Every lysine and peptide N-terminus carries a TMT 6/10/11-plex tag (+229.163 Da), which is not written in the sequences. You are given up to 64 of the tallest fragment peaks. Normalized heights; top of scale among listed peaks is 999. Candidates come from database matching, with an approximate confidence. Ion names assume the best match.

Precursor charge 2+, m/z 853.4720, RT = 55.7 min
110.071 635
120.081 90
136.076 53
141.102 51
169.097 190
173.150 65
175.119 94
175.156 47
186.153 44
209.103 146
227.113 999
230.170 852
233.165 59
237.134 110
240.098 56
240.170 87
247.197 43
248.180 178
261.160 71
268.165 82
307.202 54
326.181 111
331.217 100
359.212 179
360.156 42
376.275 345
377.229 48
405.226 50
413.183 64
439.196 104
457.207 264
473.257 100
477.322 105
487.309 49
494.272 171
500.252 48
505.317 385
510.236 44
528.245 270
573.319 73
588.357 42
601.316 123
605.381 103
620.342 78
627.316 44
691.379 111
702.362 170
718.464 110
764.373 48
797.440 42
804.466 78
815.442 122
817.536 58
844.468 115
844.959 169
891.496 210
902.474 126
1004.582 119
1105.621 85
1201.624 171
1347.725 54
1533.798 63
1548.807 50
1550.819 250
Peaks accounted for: [(230.170, "tag ion"), (505.317, "y2"), (376.275, "y1"), (891.496, "y6"), (359.212, "b1"), (1201.624, "b9"), (702.362, "b4"), (844.959, "parent-NH3++"), (902.474, "b6"), (601.316, "b3"), (815.442, "b5"), (1004.582, "y7"), (844.468, "parent-H2O++"), (691.379, "y4"), (331.217, "a1"), (473.257, "b2"), (1105.621, "y8"), (804.466, "y5"), (620.342, "y3"), (573.319, "a3"), (1347.725, "y10"), (487.309, "y2-H2O"), (797.440, "b5-H2O")]
Best hit: ENQTISLADEK
Confidence in the match: firm, 99%
PTMs: only the fixed ones
Chemical formula: C67[13C]8H126N16[15N]2O26
Share of listed intensity explained: 42%
Cleavages seen: 10 of 10
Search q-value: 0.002
Protein match: Inner membrane complex protein 1g, putative (PF3D7_0525800, Q8I3K7)
Taxon: Plasmodium falciparum
Precursor neutral mass: 1704.929 Da
Order not fixed by the main ion series: none

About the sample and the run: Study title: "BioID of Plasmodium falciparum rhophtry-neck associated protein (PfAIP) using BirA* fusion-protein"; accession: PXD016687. This sample is of Plasmodium falciparum origin. Proteolytic enzyme: trypsin.